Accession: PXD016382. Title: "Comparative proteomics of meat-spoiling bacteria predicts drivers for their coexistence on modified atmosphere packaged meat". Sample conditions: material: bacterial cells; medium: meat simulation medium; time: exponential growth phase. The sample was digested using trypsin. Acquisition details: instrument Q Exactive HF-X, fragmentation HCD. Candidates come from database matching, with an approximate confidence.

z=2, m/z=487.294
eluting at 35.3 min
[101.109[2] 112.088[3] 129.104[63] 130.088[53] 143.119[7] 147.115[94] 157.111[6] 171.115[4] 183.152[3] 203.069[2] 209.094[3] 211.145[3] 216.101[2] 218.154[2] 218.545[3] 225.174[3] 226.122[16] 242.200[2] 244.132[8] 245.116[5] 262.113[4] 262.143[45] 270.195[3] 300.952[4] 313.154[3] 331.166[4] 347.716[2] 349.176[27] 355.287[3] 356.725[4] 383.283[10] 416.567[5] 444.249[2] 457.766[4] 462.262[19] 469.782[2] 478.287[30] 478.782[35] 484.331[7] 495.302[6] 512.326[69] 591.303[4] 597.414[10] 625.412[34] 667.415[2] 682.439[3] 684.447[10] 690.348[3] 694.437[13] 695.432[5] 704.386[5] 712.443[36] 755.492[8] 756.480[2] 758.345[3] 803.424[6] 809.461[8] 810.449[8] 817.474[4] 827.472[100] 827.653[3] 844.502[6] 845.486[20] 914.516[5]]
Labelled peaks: 827.472 [b7]; 147.115 [y1]; 512.326 [b4]; 129.104 [y1-H2O]; 130.088 [y1-NH3]; 262.143 [y2]; 712.443 [b6]; 478.782 [prec-NH3^2]; 625.412 [b5]; 478.287 [prec-H2O^2]; 349.176 [y3]; 462.262 [y4]; 694.437 [b6-H2O]; 383.283 [b3]; 597.414 [a5]; 684.447 [a6]; 810.449 [b7-NH3]; 244.132 [y2-H2O]; 809.461 [b7-H2O]; 484.331 [a4]; 495.302 [b4-NH3]; 245.116 [y2-NH3]; 704.386 [y6]; 331.166 [y3-H2O]; 817.474 [y7]; 356.725 [b6^2]; 591.303 [y5]; 355.287 [a3]; 270.195 [b2]; 112.088 [imm R-NH3]; 347.716 [b6-H2O^2]; 444.249 [y4-H2O]; 242.200 [a2]; 101.109 [imm K]; 203.069 [int. SD]
Possible identities:
1. RILELSDK, probability 99%
Molecular formula: C42H76N12O14
Theoretical neutral mass: 972.5604 Da
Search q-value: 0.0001